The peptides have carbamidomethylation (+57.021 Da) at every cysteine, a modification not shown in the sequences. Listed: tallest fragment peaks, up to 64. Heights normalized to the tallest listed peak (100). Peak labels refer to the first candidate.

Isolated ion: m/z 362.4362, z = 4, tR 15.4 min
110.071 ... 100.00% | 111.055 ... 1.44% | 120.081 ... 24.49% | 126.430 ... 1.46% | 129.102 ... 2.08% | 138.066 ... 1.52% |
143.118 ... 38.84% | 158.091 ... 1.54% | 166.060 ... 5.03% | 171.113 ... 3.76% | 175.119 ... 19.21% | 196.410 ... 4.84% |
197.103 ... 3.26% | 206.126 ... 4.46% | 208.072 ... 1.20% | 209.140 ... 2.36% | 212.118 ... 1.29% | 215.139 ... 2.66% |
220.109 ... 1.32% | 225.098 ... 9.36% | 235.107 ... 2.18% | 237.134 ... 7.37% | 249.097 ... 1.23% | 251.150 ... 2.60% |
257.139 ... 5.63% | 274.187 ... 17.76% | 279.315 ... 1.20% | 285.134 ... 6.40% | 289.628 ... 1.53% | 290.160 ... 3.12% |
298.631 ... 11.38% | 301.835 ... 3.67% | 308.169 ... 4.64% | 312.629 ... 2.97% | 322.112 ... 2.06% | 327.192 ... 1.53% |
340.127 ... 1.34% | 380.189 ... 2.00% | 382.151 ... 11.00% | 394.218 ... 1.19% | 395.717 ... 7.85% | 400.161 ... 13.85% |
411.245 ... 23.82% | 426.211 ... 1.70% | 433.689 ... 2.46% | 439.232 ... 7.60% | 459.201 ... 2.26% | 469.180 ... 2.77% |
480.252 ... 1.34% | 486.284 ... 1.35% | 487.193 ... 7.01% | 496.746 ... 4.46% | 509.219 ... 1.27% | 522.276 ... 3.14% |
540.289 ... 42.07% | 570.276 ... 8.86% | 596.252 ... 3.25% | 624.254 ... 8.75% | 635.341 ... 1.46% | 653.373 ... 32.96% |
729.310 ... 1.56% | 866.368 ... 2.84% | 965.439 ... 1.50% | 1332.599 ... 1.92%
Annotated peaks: y1 +R 175.119 | y2 +V 274.187 | y3 +H 411.245 | y3++ 206.126 | y4 +E 540.289 | y5 +L 653.373 | y5++ 327.192 | y6++ +H 395.717 | y7++ +S 439.232 | y8++ +D 496.746 | y10+++ +HF 426.211 | b2 +AV 171.113 | b3 +H 308.169 | y1-NH3 158.091 | y3-NH3 394.218 | y4-H2O 522.276 | b3-H2O 290.160 | a2 143.118 | int. SH-CO 197.103 | int. VH-CO 209.140 | int. SH 225.098 | int. VH 237.134 | int. HL 251.150 | int. HF-CO 257.139 | int. HF 285.134 | int. DSH-H2O 322.112 | int. DSH 340.127 | int. HLE 380.189 | int. HFD 400.161 | int. HFDS 487.193 | Imm-H 110.071 | Imm-F 120.081
Candidate: AVHFDSHLEHVR 0.99
Chemical formula: C64H95N21O18
Monoisotopic mass: 1445.7164 Da
Mass error: -0.5 ppm
Intensity explained: 80%
Bond coverage: 10 of 11
Source protein: CBM21 domain-containing protein (SMACR_04543, A0A8S8ZJ29)
Location: 279-290
Observed mass: 1445.716 Da

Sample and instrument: Organism of origin: Sordaria macrospora. Conditions of this sample: strain: R19027 (wild type); genotype: wild type; genome: PRJNA391581; material: mycelium; time: 7 days; medium: BMM liquid medium; method: trypsin digestion, pH 8. The digesting enzyme was trypsin.